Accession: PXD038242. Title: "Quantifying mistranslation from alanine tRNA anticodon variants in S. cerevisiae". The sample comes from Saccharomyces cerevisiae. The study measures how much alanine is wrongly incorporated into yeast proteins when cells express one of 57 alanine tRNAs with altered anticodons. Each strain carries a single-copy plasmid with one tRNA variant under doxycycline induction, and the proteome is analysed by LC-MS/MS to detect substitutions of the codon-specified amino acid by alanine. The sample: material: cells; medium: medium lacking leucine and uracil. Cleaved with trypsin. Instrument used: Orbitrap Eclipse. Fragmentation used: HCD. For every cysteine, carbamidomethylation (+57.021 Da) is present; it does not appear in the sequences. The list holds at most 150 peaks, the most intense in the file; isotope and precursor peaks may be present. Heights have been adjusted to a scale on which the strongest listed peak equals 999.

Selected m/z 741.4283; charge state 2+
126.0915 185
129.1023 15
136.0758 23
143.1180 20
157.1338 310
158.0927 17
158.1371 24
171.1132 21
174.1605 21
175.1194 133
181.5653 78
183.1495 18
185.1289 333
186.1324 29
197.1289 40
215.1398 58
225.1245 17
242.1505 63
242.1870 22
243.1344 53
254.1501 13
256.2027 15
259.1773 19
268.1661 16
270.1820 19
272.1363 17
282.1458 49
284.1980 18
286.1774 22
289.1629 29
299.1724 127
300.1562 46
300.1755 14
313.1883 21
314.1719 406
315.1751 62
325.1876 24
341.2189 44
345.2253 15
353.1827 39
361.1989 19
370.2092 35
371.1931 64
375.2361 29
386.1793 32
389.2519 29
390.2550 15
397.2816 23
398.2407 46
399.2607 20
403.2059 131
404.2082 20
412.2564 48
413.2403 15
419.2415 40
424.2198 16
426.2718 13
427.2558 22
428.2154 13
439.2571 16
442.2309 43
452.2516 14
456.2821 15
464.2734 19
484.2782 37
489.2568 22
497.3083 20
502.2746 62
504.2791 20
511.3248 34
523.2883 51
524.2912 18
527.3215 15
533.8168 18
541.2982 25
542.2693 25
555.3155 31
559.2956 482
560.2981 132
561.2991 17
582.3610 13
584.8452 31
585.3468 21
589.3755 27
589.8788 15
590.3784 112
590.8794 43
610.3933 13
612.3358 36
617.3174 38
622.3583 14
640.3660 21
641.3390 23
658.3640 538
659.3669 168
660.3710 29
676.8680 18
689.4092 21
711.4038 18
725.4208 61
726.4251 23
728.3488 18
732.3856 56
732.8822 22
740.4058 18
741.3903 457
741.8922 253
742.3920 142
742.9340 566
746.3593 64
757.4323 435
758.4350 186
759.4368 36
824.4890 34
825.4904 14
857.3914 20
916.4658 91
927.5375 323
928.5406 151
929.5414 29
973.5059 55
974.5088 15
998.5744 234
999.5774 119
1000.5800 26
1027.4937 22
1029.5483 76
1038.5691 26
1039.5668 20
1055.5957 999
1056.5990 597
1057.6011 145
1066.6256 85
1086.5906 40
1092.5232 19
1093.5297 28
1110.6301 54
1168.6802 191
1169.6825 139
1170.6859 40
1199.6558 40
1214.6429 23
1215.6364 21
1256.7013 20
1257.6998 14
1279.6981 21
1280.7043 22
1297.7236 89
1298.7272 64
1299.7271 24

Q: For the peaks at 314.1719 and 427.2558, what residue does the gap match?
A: It works out to 113.0839, which fits leucine or isoleucine (L/I) (residue mass 113.0841).

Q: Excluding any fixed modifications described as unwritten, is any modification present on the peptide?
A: Yes. To report: acetylation on K7.

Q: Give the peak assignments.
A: 175.1194 = y1, 289.1629 = y2, 403.2059 = y3, 502.2746 = y4, 559.2956 = y5, 658.3640 = y6, 757.4323 = y7, 927.5375 = y8, 464.2734 = y8^2, 998.5744 = y9, 1055.5957 = y10, 1168.6802 = y11, 584.8452 = y11^2, 1297.7236 = y12, 185.1289 = b2, 314.1719 = b3, 427.2558 = b4, 484.2782 = b5, 555.3155 = b6, 725.4208 = b7, 824.4890 = b8, 158.0927 = y1-NH3, 272.1363 = y2-NH3, 386.1793 = y3-NH3, 542.2693 = y5-NH3, 641.3390 = y6-NH3, 1038.5691 = y10-NH3, 1280.7043 = y12-NH3, 640.3660 = y12-H2O^2, 157.1338 = a2, 286.1774 = a3, 399.2607 = a4, 456.2821 = a5, 527.3215 = a6, 171.1132 = int IG, 215.1398 = int LE-CO, 225.1245 = int LE-H2O, 242.1505 = int AK[+42.0106], 242.1870 = int K[+42.0106]V-CO, 243.1344 = int LE, 270.1820 = int K[+42.0106]V, 282.1458 = int EIG-H2O, 299.1724 = int GAK[+42.0106], 300.1562 = int EIG, 341.2189 = int AK[+42.0106]V, 370.2092 = int VGVN, 371.1931 = int EIGA, 398.2407 = int GAK[+42.0106]V, 412.2564 = int IGAK[+42.0106], 413.2403 = int LEIG, 426.2718 = int K[+42.0106]VVG, 126.0915 = imm K(ac)-NH3, 143.1180 = imm K(ac), 158.1371 = a2+i, 186.1324 = b2+i, 300.1755 = int GAK[+42.0106]+i, 315.1751 = b3+i, 404.2082 = y3+i, 560.2981 = y5+i, 561.2991 = y5+2i, 585.3468 = y11^2+i, 659.3669 = y6+i, 660.3710 = y6+2i, 726.4251 = b7+i, 758.4350 = y7+i, 759.4368 = y7+2i, 825.4904 = b8+i, 928.5406 = y8+i, 929.5414 = y8+2i, 999.5774 = y9+i, 1000.5800 = y9+2i, 1039.5668 = y10-NH3+i, 1056.5990 = y10+i, 1057.6011 = y10+2i, 1169.6825 = y11+i, 1170.6859 = y11+2i, 1298.7272 = y12+i, 1299.7271 = y12+2i

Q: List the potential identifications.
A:
1) ALEIGAK[+42.0106]VVGVNNR 99%